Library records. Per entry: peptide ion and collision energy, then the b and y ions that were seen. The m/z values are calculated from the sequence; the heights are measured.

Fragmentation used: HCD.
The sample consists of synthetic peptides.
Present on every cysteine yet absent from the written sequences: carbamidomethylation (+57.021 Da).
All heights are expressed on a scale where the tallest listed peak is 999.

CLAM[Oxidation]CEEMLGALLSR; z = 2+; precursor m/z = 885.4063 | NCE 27
• 616.378 = 999 (y6)
• 1278.618 = 667 (y11)
• 345.159 = 630 (b3)
• 729.462 = 500 (y7)
• 274.122 = 483 (b2)
• 375.235 = 456 (y3)
• 989.545 = 414 (y9)
• 262.151 = 413 (y2)
• 488.319 = 398 (y4)
• 860.502 = 388 (y8)
• 1496.691 = 370 (y13)
• 492.194 = 349 (b4)
• 1118.587 = 328 (y10)
• 1425.653 = 318 (y12)
• 748.849 = 183 (y13 2+)
• 559.356 = 171 (y5)
• 713.330 = 156 (y12 2+)
• 1041.351 = 150 (b8)
• 1154.435 = 150 (b9)
• 910.310 = 123 (b7)
• 175.119 = 114 (y1)
• 781.268 = 92 (b6)
• 1282.493 = 90 (b11)
• 652.225 = 84 (b5)
• 1395.578 = 60 (b12)
• 805.391 = 44 (y14 2+)
• 639.813 = 38 (y11 2+)
• 1211.456 = 37 (b10)
• 1508.662 = 17 (b13)

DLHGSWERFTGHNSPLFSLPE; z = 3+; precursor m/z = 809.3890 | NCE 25
• 245.113 = 999 (y2)
• 1091.527 = 340 (b19 2+)
• 1034.985 = 132 (b18 2+)
• 991.469 = 91 (b17 2+)
• 812.866 = 57 (b14 2+)
• 917.935 = 51 (b16 2+)
• 358.197 = 32 (y3)
• 366.177 = 20 (b3)
• 148.060 = 15 (y1)
• 769.350 = 12 (b13 2+)
• 861.393 = 7 (b15 2+)
• 712.329 = 7 (b12 2+)
• 801.407 = 5 (y14 2+)
• 1030.995 = 5 (y18 2+)
• 592.298 = 4 (y5)

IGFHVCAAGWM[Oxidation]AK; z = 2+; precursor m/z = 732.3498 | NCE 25
• 573.763 = 999 (y10 2+)
• 910.391 = 887 (y8)
• 554.309 = 646 (b5)
• 1009.459 = 539 (y9)
• 455.240 = 490 (b4)
• 675.808 = 426 (y12 2+)
• 647.297 = 401 (y11 2+)
• 608.286 = 225 (y5)
• 679.323 = 198 (y6)
• 856.413 = 175 (b8)
• 1099.514 = 175 (b10)
• 147.113 = 169 (y1)
• 218.150 = 164 (y2)
• 785.376 = 161 (b7)
• 750.360 = 153 (y7)
• 365.185 = 149 (y3)
• 1317.587 = 141 (b12)
• 1246.550 = 136 (b11)
• 913.435 = 101 (b9)
• 623.778 = 54 (b11 2+)
• 1146.518 = 50 (y10)
• 550.261 = 47 (b10 2+)
• 659.297 = 41 (b12 2+)
• 171.113 = 26 (b2)

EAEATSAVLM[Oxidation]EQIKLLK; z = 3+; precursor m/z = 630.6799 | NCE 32
• 694.913 = 999 (y12 2+)
• 745.437 = 815 (y13 2+)
• 201.087 = 765 (b2)
• 147.113 = 571 (y1)
• 566.344 = 565 (y9 2+)
• 615.878 = 524 (y10 2+)
• 780.955 = 485 (y14 2+)
• 1131.681 = 445 (y9)
• 651.397 = 444 (y11 2+)
• 871.561 = 404 (y7)
• 260.197 = 374 (y2)
• 1018.597 = 352 (y8)
• 501.376 = 298 (y4)
• 373.281 = 248 (y3)
• 509.802 = 219 (y8 2+)
• 845.476 = 217 (y15 2+)
• 614.460 = 175 (y5)
• 330.130 = 163 (b3)
• 742.519 = 148 (y6)
• 880.995 = 75 (y16 2+)

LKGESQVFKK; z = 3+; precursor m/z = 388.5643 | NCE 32
• 422.276 = 999 (y3)
• 275.208 = 722 (y2)
• 147.113 = 608 (y1)
• 521.345 = 529 (y4)
• 736.435 = 424 (y6)
• 461.753 = 361 (y8 2+)
• 922.499 = 256 (y8)
• 525.801 = 227 (y9 2+)
• 368.721 = 205 (y6 2+)
• 242.186 = 165 (b2)
• 643.341 = 127 (b6)
• 428.250 = 99 (b4)
• 515.282 = 84 (b5)
• 649.403 = 68 (y5)
• 211.642 = 63 (y3 2+)
• 261.176 = 57 (y4 2+)
• 433.243 = 45 (y7 2+)
• 509.290 = 38 (b9 2+)
• 258.145 = 33 (b5 2+)
• 299.208 = 26 (b3)
• 865.478 = 25 (y7)

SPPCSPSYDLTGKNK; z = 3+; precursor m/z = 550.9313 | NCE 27
• 733.851 = 999 (y13 2+)
• 185.092 = 220 (b2)
• 547.320 = 107 (y5)
• 685.324 = 97 (y12 2+)
• 1122.579 = 56 (y10)
• 446.272 = 54 (y4)
• 605.309 = 50 (y11 2+)
• 1209.611 = 48 (y11)
• 775.431 = 47 (y7)
• 561.793 = 46 (y10 2+)
• 660.404 = 40 (y6)
• 991.383 = 36 (b9)
• 330.706 = 36 (y6 2+)
• 713.292 = 29 (b7)
• 261.156 = 24 (y2)
• 274.164 = 24 (y5 2+)
• 388.219 = 22 (y7 2+)
• 529.208 = 20 (b5)
• 442.175 = 17 (b4)
• 147.113 = 17 (y1)
• 938.494 = 16 (y8)
• 282.145 = 16 (b3)
• 782.377 = 11 (y14 2+)
• 469.751 = 10 (y8 2+)
• 626.260 = 7 (b6)
• 1025.526 = 6 (y9)